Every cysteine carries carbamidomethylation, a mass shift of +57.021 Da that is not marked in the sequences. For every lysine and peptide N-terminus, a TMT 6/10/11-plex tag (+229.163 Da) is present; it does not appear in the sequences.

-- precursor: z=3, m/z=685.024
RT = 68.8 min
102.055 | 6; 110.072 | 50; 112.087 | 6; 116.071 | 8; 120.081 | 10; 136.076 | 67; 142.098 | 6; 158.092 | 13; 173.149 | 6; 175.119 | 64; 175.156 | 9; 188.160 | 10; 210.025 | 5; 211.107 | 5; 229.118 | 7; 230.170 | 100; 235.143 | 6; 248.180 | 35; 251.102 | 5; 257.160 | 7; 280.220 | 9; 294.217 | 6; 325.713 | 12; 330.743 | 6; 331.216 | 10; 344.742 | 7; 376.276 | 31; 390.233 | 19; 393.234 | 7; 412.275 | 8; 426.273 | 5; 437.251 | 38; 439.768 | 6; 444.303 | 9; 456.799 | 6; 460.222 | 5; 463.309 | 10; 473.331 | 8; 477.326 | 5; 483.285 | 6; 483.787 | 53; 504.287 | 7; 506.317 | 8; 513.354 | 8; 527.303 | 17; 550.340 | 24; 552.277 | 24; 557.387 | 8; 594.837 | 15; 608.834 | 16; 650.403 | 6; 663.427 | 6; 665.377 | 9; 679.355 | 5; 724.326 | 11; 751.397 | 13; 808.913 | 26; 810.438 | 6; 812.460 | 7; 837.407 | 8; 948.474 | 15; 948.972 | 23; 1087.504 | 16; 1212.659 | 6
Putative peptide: KTYDSYLGDDYVR
Probability: 0.99
Modifications: only the fixed ones | Molecular formula: C87[13C]8H143N19[15N]2O29 | Theoretical neutral mass: 2052.0570 Da | Cleavages seen: 10 of 12 | Organism: Bos taurus | Precursor neutral mass: 2052.050 Da | Order not fixed by the main ion series: G8-D9, Y11-V12
Annotated peaks: 112.087 = immonium R-NH3, 136.076 = immonium Y, 158.092 = y1-NH3, 175.119 = y1, 230.170 = whole tag, 251.102 = int(SY), 257.160 = y2-NH3, 294.217 = b1++, 344.742 = b2++, 426.273 = b3++, 437.251 = y3, 483.787 = b4++, 527.303 = b5++, 552.277 = y4, 608.834 = b6++, 665.377 = b7++, 679.355 = precursor-NH3+++, 724.326 = y6, 751.397 = b9++, 808.913 = b10++, 837.407 = y7, 1087.504 = y9

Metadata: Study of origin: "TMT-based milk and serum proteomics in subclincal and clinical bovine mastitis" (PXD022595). Taxon: Bos taurus. Naturally occurring bovine mastitis was studied by quantifying milk and serum proteome changes in healthy cows, cows with subclinical mastitis and cows with clinical mastitis. Samples from individual cows were TMT sixplex labelled together with a pooled internal standard and analysed by shotgun LC-MS/MS; these runs are the serum sets. Recorded for this sample: material: serum. Proteolytic enzyme: trypsin. Instrument of acquisition: Q Exactive.